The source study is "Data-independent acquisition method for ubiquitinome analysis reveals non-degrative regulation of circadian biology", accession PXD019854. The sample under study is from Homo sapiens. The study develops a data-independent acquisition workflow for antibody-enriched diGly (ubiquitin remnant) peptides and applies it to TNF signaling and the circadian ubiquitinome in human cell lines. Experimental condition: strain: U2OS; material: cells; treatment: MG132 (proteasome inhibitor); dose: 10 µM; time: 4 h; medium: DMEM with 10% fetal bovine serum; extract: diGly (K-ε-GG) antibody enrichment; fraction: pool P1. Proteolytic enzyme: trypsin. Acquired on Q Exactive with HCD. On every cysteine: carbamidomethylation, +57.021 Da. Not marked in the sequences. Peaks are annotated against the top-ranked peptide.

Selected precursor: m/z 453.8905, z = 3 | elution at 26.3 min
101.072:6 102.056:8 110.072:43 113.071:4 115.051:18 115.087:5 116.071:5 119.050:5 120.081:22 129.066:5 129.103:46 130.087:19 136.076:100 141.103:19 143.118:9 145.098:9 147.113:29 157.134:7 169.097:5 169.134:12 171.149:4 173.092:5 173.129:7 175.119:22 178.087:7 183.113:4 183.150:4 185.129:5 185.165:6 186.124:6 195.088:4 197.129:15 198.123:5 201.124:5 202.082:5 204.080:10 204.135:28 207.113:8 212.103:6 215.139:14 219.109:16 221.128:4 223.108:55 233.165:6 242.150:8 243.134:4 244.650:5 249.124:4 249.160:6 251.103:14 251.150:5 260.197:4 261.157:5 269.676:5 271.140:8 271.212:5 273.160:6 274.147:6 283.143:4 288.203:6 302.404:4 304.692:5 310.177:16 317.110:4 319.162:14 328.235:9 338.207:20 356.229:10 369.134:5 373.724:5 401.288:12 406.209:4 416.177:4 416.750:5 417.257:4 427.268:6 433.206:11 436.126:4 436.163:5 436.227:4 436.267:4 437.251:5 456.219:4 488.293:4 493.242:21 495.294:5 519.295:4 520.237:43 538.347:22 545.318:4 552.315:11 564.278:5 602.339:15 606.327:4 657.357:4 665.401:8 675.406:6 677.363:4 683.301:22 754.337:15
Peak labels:
y1 +K 147.113
y2 +G 204.135
y3 +D 319.162
y4 +N 433.206
y5 +S 520.237
y6 +Y 683.301
y7 +A 754.337
b2 +SY 251.103
b3 +K(+114.04) 493.242
b4 +I 606.327
b5 +A 677.363
y1-H2O 129.103
y1-NH3 130.087
y2-H2O 186.124
y4-NH3 416.177
a2 223.108
internal SND 317.110
internal K(+114.04)IA 427.268
internal YK(+114.04)I 519.295
imm Y 136.076
ID: SYK(+114.04)IAYSNDGK (confidence 0.99)
PTMs: a diglycine remnant of ubiquitin on K3; Chemical formula: C59H90N16O21; Calculated mass: 1358.6466 Da; Source protein: EGF-like repeat and discoidin I-like domain-containing protein 3 (EDIL3, O43854); Taxon: Homo sapiens; Stretches of unproven order: S1-Y2